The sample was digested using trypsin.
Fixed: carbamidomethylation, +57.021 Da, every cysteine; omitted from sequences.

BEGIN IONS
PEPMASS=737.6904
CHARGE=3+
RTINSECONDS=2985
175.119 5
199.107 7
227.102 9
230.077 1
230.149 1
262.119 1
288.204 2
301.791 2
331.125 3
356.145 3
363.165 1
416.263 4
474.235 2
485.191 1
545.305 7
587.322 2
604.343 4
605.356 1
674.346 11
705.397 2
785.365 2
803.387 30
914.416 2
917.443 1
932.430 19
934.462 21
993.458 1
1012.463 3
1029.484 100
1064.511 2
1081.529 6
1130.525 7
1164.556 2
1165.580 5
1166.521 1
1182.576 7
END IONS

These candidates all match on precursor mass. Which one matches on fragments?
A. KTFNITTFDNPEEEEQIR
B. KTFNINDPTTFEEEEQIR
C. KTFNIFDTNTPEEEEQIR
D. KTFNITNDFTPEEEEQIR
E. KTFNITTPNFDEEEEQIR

KTFNITNDFTPEEEEQIR, listed as D.

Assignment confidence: 99%
Ions assigned:
y(1)	175.12
y(2)	288.20
y(3)	416.26
y(4)	545.31
y(5)	674.35
y(6)	803.39
y(7)	932.43
y(8)	1029.48
y(9)	1130.53
b(2)	230.15
b(5)	604.34
b(6)	705.40
b(8)	934.46
b(9)	1081.53
b(10)	1182.58
y(7)-H2O	914.42
y(8)-NH3	1012.46
b(4)-NH3	474.24
b(5)-NH3	587.32
b(8)-NH3	917.44
b(9)-NH3	1064.51
b(10)-H2O	1164.56
TP internal	199.11
PE internal	227.10
ND internal	230.08
FN internal	262.12
TND internal	331.13
PEE internal	356.15
TFN internal	363.17
PEEE internal	485.19